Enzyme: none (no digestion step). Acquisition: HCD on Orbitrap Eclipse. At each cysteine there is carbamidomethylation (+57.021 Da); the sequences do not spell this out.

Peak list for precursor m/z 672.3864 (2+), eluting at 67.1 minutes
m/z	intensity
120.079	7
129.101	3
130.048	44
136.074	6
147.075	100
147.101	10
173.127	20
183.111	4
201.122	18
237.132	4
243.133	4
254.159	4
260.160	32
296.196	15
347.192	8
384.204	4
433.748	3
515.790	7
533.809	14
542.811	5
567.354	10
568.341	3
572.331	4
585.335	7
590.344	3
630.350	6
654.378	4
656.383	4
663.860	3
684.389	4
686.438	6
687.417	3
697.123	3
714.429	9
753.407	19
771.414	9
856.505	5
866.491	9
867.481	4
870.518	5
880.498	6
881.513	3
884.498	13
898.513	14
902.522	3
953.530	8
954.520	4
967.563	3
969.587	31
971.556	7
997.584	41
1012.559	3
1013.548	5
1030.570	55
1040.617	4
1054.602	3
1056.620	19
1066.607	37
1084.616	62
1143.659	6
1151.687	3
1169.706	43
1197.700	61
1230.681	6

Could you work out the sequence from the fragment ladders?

For precursor m/z 672.3864 and charge 2+: neutral mass 1342.758 Da.

Series: y; read from: C-terminus; start: water plus a proton (19.018):
y1 147.075: +128.057 = Q
y2 260.160: +113.085 = L/I
y3 347.192: +87.032 = S
y(n) 630.350: +283.158 = a gap that this step does not resolve
y(n) 1030.570: +400.220 = a gap that this step does not resolve
y(n) 1143.659: +113.089 = L/I
y(n) 1230.681: +87.022 = S
From: last y ion; to: whole peptide (MH+); difference: 113.08 = L/I

b series, N-terminal end first, starting from the mass of a proton (1.007):
b2 201.122: +200.115 = a gap (could be L/I + S, or T + V, in either order)
b(n) 567.354: +366.232 = a gap that this step does not resolve
b(n) 714.429: +147.075 = F
b(n) 898.513: +184.084 = a gap (could be P + S, in either order)
b(n) 997.584: +99.071 = V
b(n) 1084.616: +87.032 = S
b(n) 1197.700: +113.084 = L/I
The whole peptide (MH+ - H2O) lies 128.05 above the last b ion, matching Q

b 567.354 plus y 1030.570 differs from the neutral mass plus two protons by 253.15 = a gap (could be P + R, in either order)

These steps get as far as LSL[253.15]F[184.084]VSLQ, leaving the gaps open. Any L could be I.

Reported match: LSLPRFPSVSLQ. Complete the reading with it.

253.15: PR, 253.154 by calculation
184.084: PS, 184.085 by calculation
Whole peptide: calculated 1342.761 Da, measured 1342.758.

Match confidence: confident
Fragment matches: 120.08 immonium F, 130.05 y1-NH3, 147.08 y1, 173.13 a2, 183.11 b2-H2O, 201.12 b2, 243.13 y2-NH3, 254.16 PR internal, 260.16 y2, 296.20 b3-H2O, 347.19 y3, 515.79 y9^2+, 533.81 b10-H2O^2+, 542.81 b10^2+, 567.35 b5, 572.33 y10^2+, 590.34 b11-H2O^2+, 630.35 y6, 686.44 a6, 714.43 b6, 870.52 a8, 880.50 b8-H2O, 898.51 b8, 969.59 a9, 997.58 b9, 1012.56 y9-H2O, 1013.55 y9-NH3, 1030.57 y9, 1056.62 a10, 1066.61 b10-H2O, 1084.62 b10, 1143.66 y10, 1169.71 a11, 1197.70 b11, 1230.68 y11